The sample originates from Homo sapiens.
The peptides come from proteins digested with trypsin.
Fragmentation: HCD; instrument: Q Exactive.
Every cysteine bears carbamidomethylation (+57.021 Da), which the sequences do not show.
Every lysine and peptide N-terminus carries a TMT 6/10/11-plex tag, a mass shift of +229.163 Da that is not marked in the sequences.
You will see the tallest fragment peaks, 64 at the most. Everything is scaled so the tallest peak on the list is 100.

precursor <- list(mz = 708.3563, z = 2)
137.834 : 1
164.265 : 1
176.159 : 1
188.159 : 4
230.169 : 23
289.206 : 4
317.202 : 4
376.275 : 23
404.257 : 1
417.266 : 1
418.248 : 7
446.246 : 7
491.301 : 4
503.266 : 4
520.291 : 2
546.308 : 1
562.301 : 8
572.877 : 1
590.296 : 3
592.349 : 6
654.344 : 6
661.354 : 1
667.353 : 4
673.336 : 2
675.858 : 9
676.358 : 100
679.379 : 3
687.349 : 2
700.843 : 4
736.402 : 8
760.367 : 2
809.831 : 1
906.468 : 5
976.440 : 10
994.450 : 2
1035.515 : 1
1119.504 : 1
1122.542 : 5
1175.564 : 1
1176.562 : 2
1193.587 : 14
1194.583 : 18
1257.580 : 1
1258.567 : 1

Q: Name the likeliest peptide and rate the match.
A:
- SEGSM[Oxidation]STDK 0.99

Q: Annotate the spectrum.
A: 376.275 [y1] | 491.301 [y2] | 592.349 [y3] | 679.379 [y4] | 317.202 [b1] | 446.246 [b2] | 503.266 [b3] | 590.296 [b4] | 906.468 [y7-CH4SO] | 1035.515 [y8-CH4SO] | 673.336 [b5-CH4SO] | 760.367 [b6-CH4SO] | 976.440 [b8-CH4SO] | 289.206 [a1] | 418.248 [a2] | 562.301 [a4] | 676.358 [prec-CH4SO^2+] | 230.169 [cleaved tag]